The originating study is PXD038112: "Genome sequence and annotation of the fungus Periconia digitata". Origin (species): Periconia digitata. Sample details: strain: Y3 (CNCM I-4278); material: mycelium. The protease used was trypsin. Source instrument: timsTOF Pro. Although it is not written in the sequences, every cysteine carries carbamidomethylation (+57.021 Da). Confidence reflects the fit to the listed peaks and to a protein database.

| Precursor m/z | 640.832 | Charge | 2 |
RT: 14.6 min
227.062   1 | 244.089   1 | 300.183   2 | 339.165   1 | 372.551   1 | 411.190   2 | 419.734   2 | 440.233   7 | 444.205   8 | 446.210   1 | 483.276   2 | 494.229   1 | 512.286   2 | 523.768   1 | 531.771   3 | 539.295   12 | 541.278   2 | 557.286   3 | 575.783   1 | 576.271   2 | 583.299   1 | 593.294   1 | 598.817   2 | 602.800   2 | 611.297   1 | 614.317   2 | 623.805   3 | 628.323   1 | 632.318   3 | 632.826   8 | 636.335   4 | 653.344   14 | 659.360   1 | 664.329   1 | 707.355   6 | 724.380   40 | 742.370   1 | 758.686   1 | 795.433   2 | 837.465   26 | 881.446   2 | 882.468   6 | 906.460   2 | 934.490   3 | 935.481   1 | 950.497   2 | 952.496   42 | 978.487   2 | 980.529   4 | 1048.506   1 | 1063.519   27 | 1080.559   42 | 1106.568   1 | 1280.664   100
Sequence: SIQDIANVHQR
Confidence in the match: secure, 99%
Mods: none
Calculated mass: 1279.6633 Da
Matched intensity: 84%
Backbone bonds with an ion: 9 of 10
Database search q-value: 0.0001
Protein match: t-SNARE coiled-coil homology domain-containing protein (PDIGIT_LOCUS5880, A0A9W4UEI6)
Protein positions: 132-142
Organism: Periconia digitata
Neutral mass: 1279.649 Da
Order not fixed by the main ion series: S1-I2
What each peak is: 1280.664 (p); 952.496 (y8); 1080.559 (y9); 724.380 (y6); 1063.519 (y9-NH3); 837.465 (y7); 653.344 (y5); 539.295 (y4); 444.205 (b4); 440.233 (y3); 707.355 (y6-NH3); 934.490 (y8-H2O); 632.318 (p-NH3(2+)); 557.286 (b5); 531.771 (y9-H2O(2+)); 950.497 (a9); 978.487 (b9); 1106.568 (b10); 742.370 (b7); 611.297 (b6-NH3); 935.481 (y8-NH3); 628.323 (b6); 244.089 (internal-QD)